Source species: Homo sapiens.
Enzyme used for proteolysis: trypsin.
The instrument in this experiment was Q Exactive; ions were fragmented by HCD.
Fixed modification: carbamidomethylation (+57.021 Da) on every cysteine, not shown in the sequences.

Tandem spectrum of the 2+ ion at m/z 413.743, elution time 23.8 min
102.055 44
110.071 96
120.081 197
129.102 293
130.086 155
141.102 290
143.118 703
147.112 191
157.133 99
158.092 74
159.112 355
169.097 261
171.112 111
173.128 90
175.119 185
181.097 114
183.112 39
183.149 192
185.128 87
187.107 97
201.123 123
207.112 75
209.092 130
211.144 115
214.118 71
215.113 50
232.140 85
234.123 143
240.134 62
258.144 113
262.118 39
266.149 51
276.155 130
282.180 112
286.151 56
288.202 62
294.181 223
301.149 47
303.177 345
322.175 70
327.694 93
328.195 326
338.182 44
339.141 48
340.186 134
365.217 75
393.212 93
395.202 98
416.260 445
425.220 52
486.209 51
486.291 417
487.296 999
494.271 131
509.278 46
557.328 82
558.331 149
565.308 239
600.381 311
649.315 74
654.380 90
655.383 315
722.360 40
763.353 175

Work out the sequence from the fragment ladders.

Converting the precursor at m/z 413.743 (2+) to neutral mass gives 825.471 Da.

Take water plus a proton (19.018) as the start and read the y series from the C-terminus:
y1 175.119: +156.101 = R
y2 232.140: +57.021 = G
y3 303.177: +71.037 = A
y4 416.260: +113.083 = L/I
y5 487.296: +71.036 = A
y6 600.381: +113.085 = L/I
Last y ion to whole peptide (MH+): 226.10 = a gap (could be E + P, in either order)

These steps get as far as <226.10>LALAGR, leaving the gaps open. L = Leu or Ile.

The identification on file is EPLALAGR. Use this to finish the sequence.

The gap of 226.10 is EP, calculated 226.095.
Peptide mass: 825.471 Da (calculated).

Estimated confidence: high, 99%
Fragment ions:
mz,ion
487.30,y(5)
416.26,y(4)
303.18,y(3)
600.38,y(6)
175.12,y(1)
340.19,b(3)
209.09,b(2)-18
282.18,internal PLA
393.21,b(4)-18
232.14,y(2)
158.09,y(1)-17
322.18,b(3)-18
286.15,y(3)-17
215.11,y(2)-17
102.06,a(1)